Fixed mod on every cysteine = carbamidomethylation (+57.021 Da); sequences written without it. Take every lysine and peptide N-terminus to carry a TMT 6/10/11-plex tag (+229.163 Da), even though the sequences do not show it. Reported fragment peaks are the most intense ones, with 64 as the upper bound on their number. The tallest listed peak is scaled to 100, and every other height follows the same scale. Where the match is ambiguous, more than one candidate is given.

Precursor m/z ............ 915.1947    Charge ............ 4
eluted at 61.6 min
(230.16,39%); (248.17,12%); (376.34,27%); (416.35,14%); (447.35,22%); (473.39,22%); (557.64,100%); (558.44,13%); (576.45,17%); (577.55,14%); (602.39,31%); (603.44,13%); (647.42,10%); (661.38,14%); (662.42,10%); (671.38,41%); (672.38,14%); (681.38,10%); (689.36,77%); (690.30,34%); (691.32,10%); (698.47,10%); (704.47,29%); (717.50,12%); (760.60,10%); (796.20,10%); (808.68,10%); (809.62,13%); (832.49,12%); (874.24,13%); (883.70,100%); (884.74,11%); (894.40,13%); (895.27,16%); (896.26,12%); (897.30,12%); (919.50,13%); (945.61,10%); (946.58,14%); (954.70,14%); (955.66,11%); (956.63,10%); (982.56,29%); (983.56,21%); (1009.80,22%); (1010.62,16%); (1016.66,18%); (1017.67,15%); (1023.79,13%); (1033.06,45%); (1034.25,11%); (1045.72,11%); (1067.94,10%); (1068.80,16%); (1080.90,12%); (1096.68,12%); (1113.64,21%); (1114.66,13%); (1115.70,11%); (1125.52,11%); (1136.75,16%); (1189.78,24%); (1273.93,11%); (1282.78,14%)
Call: GEGESPPVNGTDEAAGATGDAIEPAPPSQGAEAK with a sodium ion in place of a proton (+21.982 Da) (unlocalised) (90%)
Protein match: MARCKS-related protein (MARCKSL1, P49006)
Protein positions: 44-77
Ion assignments: 376.34 (y1) | 447.35 (y2) | 576.45 (y3) | 647.42 (y4) | 704.47 (y5) | 832.49 (y6) | 919.50 (y7) | 1016.66 (y8) | 1113.64 (y9) | 557.64 (y9^2) | 945.61 (y17^2) | 1009.80 (y19^2) | 1080.90 (y21^2) | 416.35 (b2) | 473.39 (b3) | 602.39 (b4) | 689.36 (b5) | 982.56 (b8) | 671.38 (b5-H2O) | 661.38 (a5) | 1096.68 (b9 or y9-NH3) | 603.44 (b4 isotope) | 672.38 (b5-H2O isotope) | 690.30 (b5 isotope) | 983.56 (b8 isotope) | 1114.66 (y9 isotope)

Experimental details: Sample organism: Homo sapiens. Proteins were subjected to digestion with trypsin. Instrument and fragmentation method: Orbitrap Fusion, HCD. Expect fragment mass errors of up to 0.5 m/z.